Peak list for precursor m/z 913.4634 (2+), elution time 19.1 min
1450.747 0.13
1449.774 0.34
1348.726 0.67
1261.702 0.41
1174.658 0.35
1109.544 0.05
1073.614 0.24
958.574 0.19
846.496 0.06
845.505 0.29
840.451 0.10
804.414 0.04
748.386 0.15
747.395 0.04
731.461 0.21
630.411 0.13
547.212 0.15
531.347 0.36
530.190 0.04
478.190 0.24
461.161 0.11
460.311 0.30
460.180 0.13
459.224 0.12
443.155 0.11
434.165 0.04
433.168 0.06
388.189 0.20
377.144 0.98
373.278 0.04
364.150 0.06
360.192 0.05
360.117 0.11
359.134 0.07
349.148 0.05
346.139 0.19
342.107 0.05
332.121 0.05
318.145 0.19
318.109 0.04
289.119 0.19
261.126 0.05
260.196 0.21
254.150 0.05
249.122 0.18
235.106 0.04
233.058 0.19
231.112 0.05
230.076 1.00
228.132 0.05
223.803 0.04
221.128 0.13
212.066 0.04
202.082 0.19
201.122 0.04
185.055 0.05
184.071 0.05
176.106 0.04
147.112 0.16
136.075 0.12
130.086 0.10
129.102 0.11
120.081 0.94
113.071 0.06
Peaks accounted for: 147.112 is y1 +K | 260.196 is y2 +I | 373.278 is y3 +L | 460.311 is y4 +S | 531.347 is y5 +A | 630.411 is y6 +V | 731.461 is y7 +T | 845.505 is y8 +N | 1073.614 is y10 +DI | 1174.658 is y11 +T | 1261.702 is y12 +S | 1348.726 is y13 +S | 1449.774 is y14 +T | 230.076 is b2 +ND | 377.144 is b3 +F | 478.190 is b4 +T | 129.102 is y1-H2O | 130.086 is y1-NH3 | 212.066 is b2-H2O | 359.134 is b3-H2O | 360.117 is b3-NH3 | 460.180 is b4-H2O | 461.161 is b4-NH3 | 547.212 is b5-H2O | 202.082 is a2 | 349.148 is a3 | 201.122 is internal-TV | 221.128 is internal-FT-CO | 228.132 is internal-IN | 231.112 is internal-FT-H2O | 249.122 is internal-FT | 346.139 is internal-DFT-H2O | 364.150 is internal-DFT | 120.081 is imm. F
Matches:
1. NDFTSSTDINTVASLIK - firm, 99%
Molecular formula: C78H128N20O30
Mass error: +0.9 ppm
Explained intensity: 77%
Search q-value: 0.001
Protein match: Rho GTPase-activating protein gacA (gacA, Q54Y72)
Position in protein: 203-219
Measured neutral mass: 1824.912 Da

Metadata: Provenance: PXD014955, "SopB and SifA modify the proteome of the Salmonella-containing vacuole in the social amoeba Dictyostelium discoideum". Species listed for the study: Dictyostelium discoideum and Salmonella enterica subsp. enterica serovar Typhimurium str. 14028S. Conditions of this sample: fraction: gel slice 7. Proteins were digested with trypsin. Instrument and fragmentation method: Q Exactive, HCD.